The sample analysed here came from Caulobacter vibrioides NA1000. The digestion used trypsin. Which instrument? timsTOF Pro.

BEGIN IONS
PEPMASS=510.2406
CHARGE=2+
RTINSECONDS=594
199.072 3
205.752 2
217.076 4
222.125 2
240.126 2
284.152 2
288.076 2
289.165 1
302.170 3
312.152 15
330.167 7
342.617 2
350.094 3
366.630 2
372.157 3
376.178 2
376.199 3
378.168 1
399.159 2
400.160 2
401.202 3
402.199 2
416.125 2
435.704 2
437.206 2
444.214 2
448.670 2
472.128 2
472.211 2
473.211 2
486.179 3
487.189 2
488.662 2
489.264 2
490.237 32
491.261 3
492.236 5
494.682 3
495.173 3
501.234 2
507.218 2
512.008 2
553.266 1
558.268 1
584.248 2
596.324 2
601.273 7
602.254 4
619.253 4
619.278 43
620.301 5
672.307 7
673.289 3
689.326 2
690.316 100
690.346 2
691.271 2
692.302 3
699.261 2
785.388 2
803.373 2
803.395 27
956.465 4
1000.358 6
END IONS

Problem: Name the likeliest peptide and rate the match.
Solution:
  DTIAENSGGR [99%]

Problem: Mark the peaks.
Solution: 199.072 = b2-H2O, 289.165 = y3, 302.170 = a3, 312.152 = b3-H2O, 330.167 = b3, 376.199 = y4, 401.202 = b4, 402.199 = y8^2+, 444.214 = y9-NH3^2+, 473.211 = y5-NH3, 490.237 = y5, 501.234 = precursor-H2O^2+, 601.273 = y6-H2O, 602.254 = y6-NH3, 619.278 = y6, 672.307 = y7-H2O, 673.289 = y7-NH3, 690.316 = y7, 785.388 = y8-H2O, 803.395 = y8